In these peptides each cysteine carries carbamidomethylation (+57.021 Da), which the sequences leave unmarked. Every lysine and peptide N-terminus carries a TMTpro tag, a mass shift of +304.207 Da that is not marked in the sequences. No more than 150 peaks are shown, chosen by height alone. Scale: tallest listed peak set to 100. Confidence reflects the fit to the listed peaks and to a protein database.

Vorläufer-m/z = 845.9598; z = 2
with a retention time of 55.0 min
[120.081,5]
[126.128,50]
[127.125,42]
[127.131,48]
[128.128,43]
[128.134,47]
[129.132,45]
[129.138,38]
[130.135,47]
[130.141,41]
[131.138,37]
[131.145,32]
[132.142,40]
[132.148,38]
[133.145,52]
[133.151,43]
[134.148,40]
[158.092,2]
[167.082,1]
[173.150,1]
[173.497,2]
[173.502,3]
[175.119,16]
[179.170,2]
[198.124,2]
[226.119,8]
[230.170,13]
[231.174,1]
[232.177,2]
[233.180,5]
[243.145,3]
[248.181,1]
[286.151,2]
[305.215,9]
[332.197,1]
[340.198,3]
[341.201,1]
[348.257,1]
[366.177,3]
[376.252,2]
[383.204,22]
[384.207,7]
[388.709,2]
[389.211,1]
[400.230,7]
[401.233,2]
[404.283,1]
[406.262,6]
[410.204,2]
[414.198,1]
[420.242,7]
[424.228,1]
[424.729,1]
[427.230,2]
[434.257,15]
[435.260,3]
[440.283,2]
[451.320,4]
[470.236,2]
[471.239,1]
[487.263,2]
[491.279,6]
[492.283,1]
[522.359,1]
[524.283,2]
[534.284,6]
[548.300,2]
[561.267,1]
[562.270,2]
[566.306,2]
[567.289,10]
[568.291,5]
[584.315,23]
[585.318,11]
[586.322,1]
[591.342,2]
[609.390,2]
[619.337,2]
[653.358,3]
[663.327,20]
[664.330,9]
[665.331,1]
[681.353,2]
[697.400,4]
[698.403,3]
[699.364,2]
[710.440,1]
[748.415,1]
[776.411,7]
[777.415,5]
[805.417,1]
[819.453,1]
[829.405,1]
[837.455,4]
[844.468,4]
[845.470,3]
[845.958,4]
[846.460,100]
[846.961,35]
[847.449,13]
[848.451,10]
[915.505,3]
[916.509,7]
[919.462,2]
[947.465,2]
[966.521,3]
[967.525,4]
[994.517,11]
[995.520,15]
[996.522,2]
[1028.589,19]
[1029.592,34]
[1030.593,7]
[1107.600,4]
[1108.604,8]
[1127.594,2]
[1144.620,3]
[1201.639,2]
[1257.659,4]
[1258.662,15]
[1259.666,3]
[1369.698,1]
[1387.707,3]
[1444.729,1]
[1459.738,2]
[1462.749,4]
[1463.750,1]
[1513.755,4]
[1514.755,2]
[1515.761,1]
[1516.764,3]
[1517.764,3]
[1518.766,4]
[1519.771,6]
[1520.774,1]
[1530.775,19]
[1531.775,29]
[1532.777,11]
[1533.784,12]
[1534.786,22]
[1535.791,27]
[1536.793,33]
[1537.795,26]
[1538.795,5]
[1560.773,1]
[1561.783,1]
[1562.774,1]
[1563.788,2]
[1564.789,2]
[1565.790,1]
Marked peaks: 175.119 y1 +R, 400.230 y3 +PQ, 487.263 y4 +S, 584.315 y5 +P, 697.400 y6 +I, 915.505 y8 +AF, 1028.589 y9 +I, 1257.659 y12 +GGD, 434.257 b1 +E, 491.279 b2 +G, 548.300 b3 +G, 663.327 b4 +D, 776.411 b5 +I, 994.517 b7 +AF, 1107.600 b8 +I, 158.092 y1-NH3, 286.151 y2-NH3, 383.204 y3-NH3, 470.236 y4-NH3, 566.306 y5-H2O, 567.289 y5-NH3, 340.198 y6-H2O^2+, 406.262 a1, 748.415 a5, 966.521 a7, 845.958 p^2+, 332.197 IAF internal, 410.204 PSPQ internal, 120.081 immonium F, 305.215 cleaved tag, 126.128 reporter, 127.125 reporter, 127.131 reporter, 128.128 reporter, 128.134 reporter, 129.132 reporter, 129.138 reporter, 130.135 reporter, 130.141 reporter, 131.138 reporter, 131.145 reporter, 132.142 reporter, 132.148 reporter, 133.145 reporter, 133.151 reporter, 134.148 reporter, 384.207 y3-NH3 isotope, 401.233 y3 isotope, 435.260 b1 isotope, 492.283 b2 isotope, 568.291 y5-NH3 isotope, 585.318 y5 isotope, 586.322 y5 2nd isotope, 664.330 b4 isotope, 665.331 b4 2nd isotope, 698.403 y6 isotope, 777.415 b5 isotope, 967.525 a7 isotope
Matches: {"EGGDIAFIPSPQR": "firm"}
Theoretical neutral mass: 1689.9011 Da
Backbone bonds with an ion: 10 of 12
Source protein: Voltage-dependent L-type calcium channel subunit beta-3 (Cacnb3, P54287)
Residues: 111-123
Organism: Rattus norvegicus
Precursor neutral mass: 1689.905 Da
Order not fixed by the main ion series: A6-F7, P11-Q12

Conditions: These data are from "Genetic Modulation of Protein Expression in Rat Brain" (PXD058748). The origin of the sample is Rattus norvegicus. The sample: material: whole brain. The digesting enzyme was trypsin. Instrument: Orbitrap Fusion; fragmentation: HCD.